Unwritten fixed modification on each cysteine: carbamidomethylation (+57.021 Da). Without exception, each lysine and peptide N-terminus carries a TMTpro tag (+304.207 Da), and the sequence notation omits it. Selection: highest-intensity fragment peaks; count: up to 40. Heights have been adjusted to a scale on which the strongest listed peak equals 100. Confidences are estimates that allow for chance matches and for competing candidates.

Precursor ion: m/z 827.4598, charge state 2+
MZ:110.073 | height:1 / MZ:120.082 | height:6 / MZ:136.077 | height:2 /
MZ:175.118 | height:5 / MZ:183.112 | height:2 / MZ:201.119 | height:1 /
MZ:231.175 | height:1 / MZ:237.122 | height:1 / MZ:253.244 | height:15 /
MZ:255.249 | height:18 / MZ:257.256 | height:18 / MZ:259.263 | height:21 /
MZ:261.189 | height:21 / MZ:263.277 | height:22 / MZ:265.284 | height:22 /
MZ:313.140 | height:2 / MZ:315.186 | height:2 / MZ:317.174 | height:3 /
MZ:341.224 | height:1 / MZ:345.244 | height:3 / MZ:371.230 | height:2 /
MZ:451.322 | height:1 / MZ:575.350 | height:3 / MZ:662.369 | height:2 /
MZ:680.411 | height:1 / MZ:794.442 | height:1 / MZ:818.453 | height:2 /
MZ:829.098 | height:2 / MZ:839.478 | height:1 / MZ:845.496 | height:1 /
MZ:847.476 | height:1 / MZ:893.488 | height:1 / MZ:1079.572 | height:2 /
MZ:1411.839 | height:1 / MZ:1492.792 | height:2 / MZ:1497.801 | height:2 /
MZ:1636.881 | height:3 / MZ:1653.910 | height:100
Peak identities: y1 +R = 175.118, y5 = 575.350, b4 = 794.442, b5 +V = 893.488, b7 +AD = 1079.572, p-H2O++ = 818.453, p = 1653.910, immonium F = 120.082
Possible sequences: {"DFLNVADLSSLR": 0.70}
Precursor neutral mass: 1652.905 Da

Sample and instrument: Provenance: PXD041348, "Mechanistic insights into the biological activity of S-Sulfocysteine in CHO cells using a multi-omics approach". Species: Cricetulus griseus. The sample: run type: fraction series; strain: CHO-K1 GS; material: cells; extract: tryptic peptides, high pH reversed-phase fraction; fraction: fraction 3. Proteolytic enzyme: trypsin. MS instrument: timsTOF Pro.